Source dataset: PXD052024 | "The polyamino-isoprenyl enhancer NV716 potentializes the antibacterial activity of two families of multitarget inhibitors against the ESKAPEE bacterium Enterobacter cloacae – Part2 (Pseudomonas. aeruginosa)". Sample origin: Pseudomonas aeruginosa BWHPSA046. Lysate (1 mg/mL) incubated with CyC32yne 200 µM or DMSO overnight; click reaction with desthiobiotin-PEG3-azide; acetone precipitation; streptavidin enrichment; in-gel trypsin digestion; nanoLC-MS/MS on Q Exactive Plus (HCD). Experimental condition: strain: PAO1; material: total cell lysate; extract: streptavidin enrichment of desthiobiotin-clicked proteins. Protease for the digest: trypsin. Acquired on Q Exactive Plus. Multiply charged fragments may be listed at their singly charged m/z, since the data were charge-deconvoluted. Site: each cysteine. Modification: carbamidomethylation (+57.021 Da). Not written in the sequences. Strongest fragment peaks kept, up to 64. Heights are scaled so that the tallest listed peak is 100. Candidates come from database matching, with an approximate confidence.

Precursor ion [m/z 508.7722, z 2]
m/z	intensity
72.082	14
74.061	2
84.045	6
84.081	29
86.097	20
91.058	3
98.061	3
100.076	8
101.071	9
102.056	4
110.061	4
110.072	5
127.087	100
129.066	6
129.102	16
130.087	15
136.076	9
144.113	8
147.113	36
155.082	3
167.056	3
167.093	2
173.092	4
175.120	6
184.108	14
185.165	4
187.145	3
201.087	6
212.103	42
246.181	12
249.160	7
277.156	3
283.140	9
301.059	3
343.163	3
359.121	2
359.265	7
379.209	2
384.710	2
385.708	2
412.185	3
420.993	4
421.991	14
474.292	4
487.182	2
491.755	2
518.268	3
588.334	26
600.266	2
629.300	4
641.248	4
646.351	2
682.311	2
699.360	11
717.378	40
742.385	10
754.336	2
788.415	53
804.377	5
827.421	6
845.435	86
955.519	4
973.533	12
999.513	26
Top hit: K(+43.01)GAENDLVK
Certainty: 80%
Alternative assignments: (+43.01)-KGAENDLVK (10%)
The fragments leave the site open.
Protein match: Glyceraldehyde-3-phosphate dehydrogenase-like protein (gap2, Q02PG5) | Protein positions: 148-156 | Taxon: Pseudomonas aeruginosa
Matched peaks, assuming the first:
m/z 72.082: immonium V
m/z 84.045: immonium E-H2O
m/z 84.081: immonium K-NH3
m/z 86.097: immonium L/I
m/z 101.071: GA-CO internal
m/z 102.056: immonium E
m/z 129.066: GA internal
m/z 129.102: y1-H2O
m/z 130.087: y1-NH3
m/z 144.113: a1
m/z 147.113: y1
m/z 173.092: AE-CO internal
m/z 201.087: AE internal
m/z 212.103: b2-NH3
m/z 246.181: y2
m/z 283.140: b3-NH3
m/z 343.163: NDL internal
m/z 359.121: END internal
m/z 359.265: y3
m/z 385.708: y7-H2O 2+
m/z 412.185: b4-NH3
m/z 474.292: y4
m/z 588.334: y5
m/z 641.248: b6-NH3
m/z 699.360: y6-H2O
m/z 717.378: y6
m/z 754.336: b7-NH3
m/z 788.415: y7
m/z 827.421: y8-H2O
m/z 845.435: y8